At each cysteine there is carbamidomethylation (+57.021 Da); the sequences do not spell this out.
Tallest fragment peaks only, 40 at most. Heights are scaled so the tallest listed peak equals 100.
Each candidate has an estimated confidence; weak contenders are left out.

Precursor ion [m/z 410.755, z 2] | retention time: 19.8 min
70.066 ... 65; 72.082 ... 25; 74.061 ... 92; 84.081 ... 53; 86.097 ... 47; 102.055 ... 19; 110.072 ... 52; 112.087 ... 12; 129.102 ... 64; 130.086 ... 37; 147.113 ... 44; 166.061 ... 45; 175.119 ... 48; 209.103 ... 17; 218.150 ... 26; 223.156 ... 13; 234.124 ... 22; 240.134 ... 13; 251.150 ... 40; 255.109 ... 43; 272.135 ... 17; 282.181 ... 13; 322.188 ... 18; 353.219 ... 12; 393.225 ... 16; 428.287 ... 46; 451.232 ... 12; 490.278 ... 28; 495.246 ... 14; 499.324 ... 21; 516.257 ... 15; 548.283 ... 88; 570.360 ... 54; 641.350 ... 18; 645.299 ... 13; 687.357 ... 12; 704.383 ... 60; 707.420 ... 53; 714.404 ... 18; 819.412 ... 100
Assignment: IHAAPIAK
P(correct): 0.99
Chemical formula: C38H65N11O9
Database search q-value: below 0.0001
Measured neutral mass: 819.495 Da
Stretches of unproven order: none
Peak identities:
- 70.07: Imm-P
- 129.10: y1-H2O+
- 570.36: y6+
- 707.42: y7+
- 84.08: Imm-K-NH3
- 110.07: Imm-H
- 86.10: Imm-L/I
- 428.29: y4+
- 147.11: y1+
- 251.15: b2+
- 130.09: y1-NH3+
- 490.28: b5+
- 218.15: y2+
- 499.32: y5+
- 322.19: b3+
- 393.23: b4+
- 223.16: a2+
- 282.18: API internal
- 240.13: AAP internal
- 353.22: AAPI internal

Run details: organism=Schistosoma mansoni. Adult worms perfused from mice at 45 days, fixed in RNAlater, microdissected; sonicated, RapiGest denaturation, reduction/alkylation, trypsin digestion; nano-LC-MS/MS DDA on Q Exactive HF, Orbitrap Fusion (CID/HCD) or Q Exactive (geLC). The sample: material: esophageal fragment; time: adult, 45 days after mouse infection. The proteins underwent trypsin digestion.